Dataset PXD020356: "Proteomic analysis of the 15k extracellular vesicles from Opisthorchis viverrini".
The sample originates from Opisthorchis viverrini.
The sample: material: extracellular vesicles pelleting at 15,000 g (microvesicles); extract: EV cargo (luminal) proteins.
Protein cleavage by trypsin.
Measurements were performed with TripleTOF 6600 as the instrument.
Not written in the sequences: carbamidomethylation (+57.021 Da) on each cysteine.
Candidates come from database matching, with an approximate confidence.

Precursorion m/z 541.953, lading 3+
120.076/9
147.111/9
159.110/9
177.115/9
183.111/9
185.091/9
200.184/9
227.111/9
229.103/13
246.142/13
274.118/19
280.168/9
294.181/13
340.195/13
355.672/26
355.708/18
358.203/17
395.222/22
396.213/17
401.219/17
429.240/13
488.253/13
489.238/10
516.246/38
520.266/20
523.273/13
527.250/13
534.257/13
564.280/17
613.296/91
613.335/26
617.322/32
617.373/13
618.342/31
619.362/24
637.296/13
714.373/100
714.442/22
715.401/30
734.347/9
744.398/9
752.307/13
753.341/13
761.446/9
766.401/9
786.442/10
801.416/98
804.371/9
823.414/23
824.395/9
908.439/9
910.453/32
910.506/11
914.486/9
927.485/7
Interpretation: CILEPPLSPPPEFK
Assignment confidence: 99%
Other possibilities: none found
Elemental formula: C76H118N16O21S | Bond coverage: 10 of 13 | Source protein: Palmitoyltransferase (T265_10024, A0A074Z3V2) | Protein positions: 29-42 | Protein's organism: Opisthorchis viverrini | Observed mass: 1622.837 Da | Order not fixed by the main ion series: C1-I2, L3-E4, P11-E12
Fragment matches:
120.076	F immonium
147.111	y1
185.091	int(SP)
274.118	b2
294.181	y2
395.222	int(PPLS)
516.246	b4
520.266	y4
613.296	b5
617.322	y5
714.373	y6
801.416	y7
823.414	b7
910.453	b8
914.486	y8